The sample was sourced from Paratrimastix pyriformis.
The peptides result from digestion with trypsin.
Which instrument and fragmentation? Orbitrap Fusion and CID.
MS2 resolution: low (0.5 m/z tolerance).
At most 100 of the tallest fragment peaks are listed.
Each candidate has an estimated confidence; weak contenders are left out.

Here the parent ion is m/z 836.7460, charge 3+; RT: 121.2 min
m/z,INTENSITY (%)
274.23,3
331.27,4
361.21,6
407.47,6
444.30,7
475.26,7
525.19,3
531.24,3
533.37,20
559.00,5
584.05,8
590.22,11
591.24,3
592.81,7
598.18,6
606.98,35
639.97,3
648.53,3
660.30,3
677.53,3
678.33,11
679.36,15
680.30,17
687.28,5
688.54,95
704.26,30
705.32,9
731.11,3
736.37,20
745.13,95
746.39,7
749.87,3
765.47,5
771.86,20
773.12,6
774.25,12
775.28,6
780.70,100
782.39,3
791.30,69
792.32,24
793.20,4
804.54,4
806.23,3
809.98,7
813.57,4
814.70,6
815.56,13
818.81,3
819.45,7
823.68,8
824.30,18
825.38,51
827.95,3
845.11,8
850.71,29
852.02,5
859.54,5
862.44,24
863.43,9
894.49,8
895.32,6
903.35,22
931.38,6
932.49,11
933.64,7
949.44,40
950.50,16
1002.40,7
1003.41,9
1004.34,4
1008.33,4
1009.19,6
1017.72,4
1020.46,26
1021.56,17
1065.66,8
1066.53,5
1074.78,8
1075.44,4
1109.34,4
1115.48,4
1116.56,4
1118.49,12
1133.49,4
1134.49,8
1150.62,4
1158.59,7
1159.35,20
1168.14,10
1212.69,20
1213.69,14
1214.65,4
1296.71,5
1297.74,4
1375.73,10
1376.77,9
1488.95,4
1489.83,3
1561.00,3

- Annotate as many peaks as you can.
  m/z 274.23: y2
m/z 331.27: b1
m/z 361.21: y3
m/z 444.30: b2
m/z 531.24: b3
m/z 533.37: b8^2
m/z 590.22: y5
m/z 591.24: y5 13C
m/z 606.98: b9^2
m/z 678.33: b4
m/z 679.36: b10-18^2
m/z 687.28: y6-17
m/z 688.54: b10^2
m/z 704.26: y6
m/z 705.32: y6 13C
m/z 745.13: b11^2
m/z 765.47: b5
m/z 774.25: y7-17
m/z 775.28: y7-17 13C
m/z 780.70: b12^2
m/z 791.30: y7
m/z 792.32: y7 13C
m/z 824.30: b13^2
m/z 850.71: b14-18^2
m/z 859.54: b14^2
m/z 862.44: y8
m/z 863.43: y8 13C
m/z 894.49: b6
m/z 895.32: b6 13C
m/z 903.35: b15^2
m/z 931.38: y9-18
m/z 932.49: y9-17
m/z 933.64: y9-17 13C
m/z 949.44: y9
m/z 950.50: y9 13C
m/z 1003.41: y10-17
m/z 1004.34: y10-17 13C
m/z 1017.72: b17^2
m/z 1020.46: y10
m/z 1021.56: y10 13C
m/z 1065.66: b8 or b18-18^2
m/z 1118.49: b19^2
m/z 1133.49: y11
m/z 1212.69: b9
m/z 1213.69: b9 13C
m/z 1296.71: y12
m/z 1297.74: y12 13C
m/z 1375.73: b10
m/z 1376.77: b10 13C
m/z 1488.95: b11
m/z 1489.83: b11 13C

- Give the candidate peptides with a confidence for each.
  (tmt)-TLSFSENGFYLASASNDNSVR
Match confidence: high
Lower-ranked matches: -

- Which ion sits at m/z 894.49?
  At m/z 894.49 the ion is b6, which denotes the first 6 residues (TLSFSE), charge 1+.